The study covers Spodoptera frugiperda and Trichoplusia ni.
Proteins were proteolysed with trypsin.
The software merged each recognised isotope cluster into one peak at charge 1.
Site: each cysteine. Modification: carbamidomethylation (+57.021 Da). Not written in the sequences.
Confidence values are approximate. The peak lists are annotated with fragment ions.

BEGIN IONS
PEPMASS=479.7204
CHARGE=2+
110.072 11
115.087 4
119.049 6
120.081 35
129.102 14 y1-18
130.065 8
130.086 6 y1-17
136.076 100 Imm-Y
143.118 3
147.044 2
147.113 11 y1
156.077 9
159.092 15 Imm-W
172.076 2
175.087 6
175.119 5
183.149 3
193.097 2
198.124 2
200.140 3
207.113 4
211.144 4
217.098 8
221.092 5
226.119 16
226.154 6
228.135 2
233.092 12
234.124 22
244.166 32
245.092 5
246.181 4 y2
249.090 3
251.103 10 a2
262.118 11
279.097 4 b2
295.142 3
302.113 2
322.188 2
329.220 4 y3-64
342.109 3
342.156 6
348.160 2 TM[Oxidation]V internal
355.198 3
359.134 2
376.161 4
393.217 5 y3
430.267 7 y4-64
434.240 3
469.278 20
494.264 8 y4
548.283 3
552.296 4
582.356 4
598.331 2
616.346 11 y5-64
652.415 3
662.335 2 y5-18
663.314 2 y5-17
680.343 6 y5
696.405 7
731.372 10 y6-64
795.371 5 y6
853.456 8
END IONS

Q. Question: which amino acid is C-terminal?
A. K = lysine.

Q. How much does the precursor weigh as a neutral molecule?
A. Neutral mass: 957.426 Da; formula: (m/z − 1.00728) × 2.

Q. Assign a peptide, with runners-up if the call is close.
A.
1. YDWTM[Oxidation]VK [secure]

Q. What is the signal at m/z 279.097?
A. m/z 279.097 is identified as b2, representing the first 2 residues (YD), charge 1+.

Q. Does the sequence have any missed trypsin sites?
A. None present.

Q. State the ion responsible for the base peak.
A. Peak m/z 136.076 -> Imm-Y: the immonium ion of tyrosine.